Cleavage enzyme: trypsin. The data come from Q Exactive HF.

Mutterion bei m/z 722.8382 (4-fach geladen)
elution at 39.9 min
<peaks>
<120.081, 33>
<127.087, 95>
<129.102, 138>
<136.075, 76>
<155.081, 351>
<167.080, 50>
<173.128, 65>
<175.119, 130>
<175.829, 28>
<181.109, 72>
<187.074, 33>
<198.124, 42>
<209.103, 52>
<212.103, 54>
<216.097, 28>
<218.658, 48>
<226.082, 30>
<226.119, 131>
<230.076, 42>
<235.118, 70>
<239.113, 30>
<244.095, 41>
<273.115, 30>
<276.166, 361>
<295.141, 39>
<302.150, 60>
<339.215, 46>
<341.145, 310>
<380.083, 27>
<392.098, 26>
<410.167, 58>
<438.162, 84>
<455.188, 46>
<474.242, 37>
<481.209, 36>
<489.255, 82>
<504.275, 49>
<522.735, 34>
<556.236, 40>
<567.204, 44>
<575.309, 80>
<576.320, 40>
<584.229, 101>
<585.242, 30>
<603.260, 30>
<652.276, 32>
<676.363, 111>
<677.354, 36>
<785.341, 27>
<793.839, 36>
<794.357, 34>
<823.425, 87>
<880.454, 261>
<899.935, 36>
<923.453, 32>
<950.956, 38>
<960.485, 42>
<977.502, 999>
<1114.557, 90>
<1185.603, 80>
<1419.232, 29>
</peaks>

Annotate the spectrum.
  120.081 imm(F)
  127.087 a2
  155.081 b2
  175.119 y1
  181.109 int. AH-CO
  198.124 a3
  209.103 int. AH
  212.103 int. PN
  216.097 int. TN
  226.119 b3
  230.076 int. DN
  235.118 int. HP
  239.113 int. HT
  276.166 y2
  302.150 int. PGF
  341.145 b4
  438.162 b5-NH3
  455.188 b5
  489.255 y9++
  504.275 y4
  556.236 a6
  567.204 b6-NH3
  575.309 y5
  584.229 b6
  676.363 y6
  793.839 b17-H2O++
  823.425 y7
  880.454 y8
  960.485 y9-NH3
  977.502 y9
  1114.557 y10
  1185.603 y11

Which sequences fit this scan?
PGADNEPNGHTNGANGTVAHPGFTAVETR
Posterior probability: 99%
Runners-up: nothing close

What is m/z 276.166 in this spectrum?
The peak at m/z 276.166 belongs to y2, i.e. the last 2 residues (TR), charge 1+.

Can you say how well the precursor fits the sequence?
A theoretical m/z of 722.8381 puts the error at +0.1 ppm.

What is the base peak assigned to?
It is y9 at m/z 977.502: the last 9 residues (PGFTAVETR), charge 1+.